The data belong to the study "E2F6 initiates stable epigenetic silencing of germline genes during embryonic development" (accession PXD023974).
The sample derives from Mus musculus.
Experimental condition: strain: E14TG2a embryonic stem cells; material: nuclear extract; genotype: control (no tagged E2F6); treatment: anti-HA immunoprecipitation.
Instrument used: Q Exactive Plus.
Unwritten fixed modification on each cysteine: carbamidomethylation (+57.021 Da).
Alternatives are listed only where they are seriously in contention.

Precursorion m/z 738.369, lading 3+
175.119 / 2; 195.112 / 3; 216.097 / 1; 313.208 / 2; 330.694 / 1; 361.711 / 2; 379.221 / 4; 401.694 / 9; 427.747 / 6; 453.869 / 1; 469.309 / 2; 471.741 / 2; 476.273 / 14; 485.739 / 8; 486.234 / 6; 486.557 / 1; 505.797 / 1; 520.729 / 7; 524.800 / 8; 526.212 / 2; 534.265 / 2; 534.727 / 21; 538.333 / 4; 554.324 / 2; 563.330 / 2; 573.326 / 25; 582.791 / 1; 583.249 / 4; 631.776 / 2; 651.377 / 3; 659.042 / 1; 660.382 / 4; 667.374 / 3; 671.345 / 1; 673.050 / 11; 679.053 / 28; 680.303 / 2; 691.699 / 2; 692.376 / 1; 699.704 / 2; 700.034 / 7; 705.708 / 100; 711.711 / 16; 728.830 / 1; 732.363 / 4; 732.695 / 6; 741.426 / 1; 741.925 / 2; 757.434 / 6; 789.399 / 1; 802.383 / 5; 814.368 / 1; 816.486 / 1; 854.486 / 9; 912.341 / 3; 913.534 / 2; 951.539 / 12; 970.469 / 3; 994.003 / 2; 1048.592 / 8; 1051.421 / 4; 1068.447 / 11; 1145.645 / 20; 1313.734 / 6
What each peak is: [(175.119, "y1 +R"), (563.330, "y5"), (660.382, "y6 +P"), (330.694, "y6^2"), (757.434, "y7 +P"), (379.221, "y7^2"), (854.486, "y8 +P"), (427.747, "y8^2"), (951.539, "y9 +P"), (476.273, "y9^2"), (1048.592, "y10 +P"), (524.800, "y10^2"), (1145.645, "y11 +P"), (573.326, "y11^2"), (1313.734, "y13 +PA"), (789.399, "y15^2 +PS(+79.97)"), (313.208, "b2 +RR"), (469.309, "b3 +R"), (1068.447, "b8"), (534.727, "b8^2"), (583.249, "b9^2 +P"), (631.776, "b10^2 +P"), (680.303, "b11^2 +P"), (728.830, "b12^2 +P"), (538.333, "b4-H3PO4"), (802.383, "b6-H3PO4"), (401.694, "b6-H3PO4^2"), (970.469, "b8-H3PO4"), (1051.421, "b8-NH3"), (485.739, "b8-H3PO4^2"), (526.212, "b8-NH3^2"), (534.265, "b9-H3PO4^2"), (582.791, "b10-H3PO4^2"), (705.708, "p-H3PO4^3"), (732.363, "p-H2O^3"), (732.695, "p-NH3^3"), (195.112, "PP internal"), (486.234, "b8-H3PO4^2 iso1")]
Sequence: RRRS(+79.97)PS(+79.97)PAPPPPPPPPPPR 0.99
Modified residues: phosphorylation on S4 and phosphorylation on S6
Chemical formula: C93H151N31O28P2
Monoisotopic mass: 2212.0820 Da
Matched intensity: 75%
From protein: Serine/arginine repetitive matrix protein 1 (Srrm1, Q52KI8)
Protein positions: 569-587
Species: Mus musculus
Observed mass: 2212.085 Da
Residues whose order the peaks leave open: P5-S6, P7-A8